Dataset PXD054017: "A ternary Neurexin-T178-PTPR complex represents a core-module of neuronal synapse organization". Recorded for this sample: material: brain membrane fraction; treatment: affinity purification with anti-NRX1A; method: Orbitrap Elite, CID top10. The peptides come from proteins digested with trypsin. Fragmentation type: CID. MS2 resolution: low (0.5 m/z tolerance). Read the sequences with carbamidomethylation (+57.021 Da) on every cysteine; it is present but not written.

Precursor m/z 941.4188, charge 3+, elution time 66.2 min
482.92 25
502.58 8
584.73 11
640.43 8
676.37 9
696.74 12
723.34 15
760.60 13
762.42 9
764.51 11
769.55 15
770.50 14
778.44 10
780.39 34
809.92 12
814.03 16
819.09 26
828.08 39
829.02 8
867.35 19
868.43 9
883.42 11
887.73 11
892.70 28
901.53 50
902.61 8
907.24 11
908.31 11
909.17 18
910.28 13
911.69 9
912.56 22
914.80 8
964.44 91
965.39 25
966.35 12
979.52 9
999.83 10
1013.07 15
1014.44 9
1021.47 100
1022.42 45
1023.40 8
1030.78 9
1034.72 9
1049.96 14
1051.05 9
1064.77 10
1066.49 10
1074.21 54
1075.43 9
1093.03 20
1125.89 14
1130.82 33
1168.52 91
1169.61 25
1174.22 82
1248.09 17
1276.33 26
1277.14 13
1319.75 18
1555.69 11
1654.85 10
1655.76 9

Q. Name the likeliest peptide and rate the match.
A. SPSGFSISQDRDDYVFGPSGGSSWMR (confidence 99%)

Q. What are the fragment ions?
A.
482.92,y9++
584.73,y11++
676.37,b7+
696.74,b13++
723.34,y6+
764.51,y14-H2O++
769.55,b14-H2O++
778.44,b14++
780.39,y7+
819.09,b15-H2O++
828.08,b15++
867.35,y8+
868.43,y8+ M+1
901.53,b16++
909.17,y16++
912.56,y25+++
964.44,y9+
965.39,y9+ M+1
1013.07,b19-H2O++
1021.47,y10+
1022.42,y10+ M+1
1030.78,y18++
1074.21,y19++
1130.82,y20++
1168.52,y11+
1169.61,y11+ M+1
1174.22,y21++
1276.33,y23++
1319.75,y24++
1555.69,b14+
1654.85,b15+
1655.76,b15+ M+1